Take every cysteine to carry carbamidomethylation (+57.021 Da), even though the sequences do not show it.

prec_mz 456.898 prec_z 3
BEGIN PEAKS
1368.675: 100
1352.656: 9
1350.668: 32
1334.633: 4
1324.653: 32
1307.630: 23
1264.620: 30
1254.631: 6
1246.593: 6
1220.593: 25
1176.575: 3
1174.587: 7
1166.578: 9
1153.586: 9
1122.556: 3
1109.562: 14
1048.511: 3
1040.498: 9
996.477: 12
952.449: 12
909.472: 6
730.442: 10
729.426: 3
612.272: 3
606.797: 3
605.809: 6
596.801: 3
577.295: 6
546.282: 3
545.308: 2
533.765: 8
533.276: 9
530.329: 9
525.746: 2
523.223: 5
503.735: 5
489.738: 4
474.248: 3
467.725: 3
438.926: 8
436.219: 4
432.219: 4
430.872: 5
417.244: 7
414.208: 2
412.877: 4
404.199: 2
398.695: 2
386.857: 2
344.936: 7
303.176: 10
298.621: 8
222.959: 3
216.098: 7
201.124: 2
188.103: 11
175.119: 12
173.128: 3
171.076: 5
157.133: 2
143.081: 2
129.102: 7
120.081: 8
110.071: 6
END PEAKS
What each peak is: nothing assigned
Candidate sequences: unassigned

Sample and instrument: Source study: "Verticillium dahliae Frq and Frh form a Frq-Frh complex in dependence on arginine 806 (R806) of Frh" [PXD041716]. Biological source: Verticillium dahliae JR2. Conditions of this sample: strain: JR2; material: mycelium; medium: simulated xylem medium; time: 2 days; extract: GFP pull-down eluate. The sample was digested using trypsin. Measured on Q Exactive HF. The peak lists were processed by MaxQuant, which moves fragments of known charge to their 1+ m/z.